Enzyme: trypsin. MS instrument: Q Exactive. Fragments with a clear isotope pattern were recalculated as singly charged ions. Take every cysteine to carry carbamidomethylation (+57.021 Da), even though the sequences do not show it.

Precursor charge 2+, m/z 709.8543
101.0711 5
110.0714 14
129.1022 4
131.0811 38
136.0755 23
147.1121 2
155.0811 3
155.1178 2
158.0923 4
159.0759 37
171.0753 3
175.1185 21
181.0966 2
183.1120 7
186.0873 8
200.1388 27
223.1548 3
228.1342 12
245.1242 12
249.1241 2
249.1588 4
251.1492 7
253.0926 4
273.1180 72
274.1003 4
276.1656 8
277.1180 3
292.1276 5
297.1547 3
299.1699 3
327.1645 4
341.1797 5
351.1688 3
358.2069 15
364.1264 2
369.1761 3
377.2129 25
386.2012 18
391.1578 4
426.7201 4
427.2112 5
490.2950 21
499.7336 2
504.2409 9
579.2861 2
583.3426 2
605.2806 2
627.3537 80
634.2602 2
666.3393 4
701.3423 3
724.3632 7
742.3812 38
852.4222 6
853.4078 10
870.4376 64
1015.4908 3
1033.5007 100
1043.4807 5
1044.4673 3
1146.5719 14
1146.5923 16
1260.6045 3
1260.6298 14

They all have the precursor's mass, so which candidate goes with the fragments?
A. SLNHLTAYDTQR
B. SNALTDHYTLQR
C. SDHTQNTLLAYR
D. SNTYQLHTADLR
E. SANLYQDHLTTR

The answer is E. b and y ions matched: 3 for A, 6 for B, 2 for C, 2 for D and 14 for E.

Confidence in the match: 99%
Ions assigned: {"y1": 175.1185, "y2": 276.1656, "y3": 377.2129, "y4": 490.2950, "y5": 627.3537, "y6": 742.3812, "y7": 870.4376, "y8": 1033.5007, "y9": 1146.5923, "y10": 1260.6298, "y11 2+": 666.3393, "b2": 159.0759, "b3": 273.1180, "b4": 386.2012, "y1-NH3": 158.0923, "y7-H2O": 852.4222, "y7-NH3": 853.4078, "y7-H2O 2+": 426.7201, "y7-NH3 2+": 427.2112, "y8-H2O": 1015.4908, "b4-NH3": 369.1761, "a2": 131.0811, "a3": 245.1242, "a4": 358.2069, "parent-NH3 2+": 701.3423, "int AN": 186.0873, "int NL-CO": 200.1388, "int HL-CO": 223.1548, "int NL": 228.1342, "int HL": 251.1492, "int DH": 253.0926, "int YQ": 292.1276, "int ANL": 299.1699, "imm. Q": 101.0711, "imm. H": 110.0714, "imm. Y": 136.0755}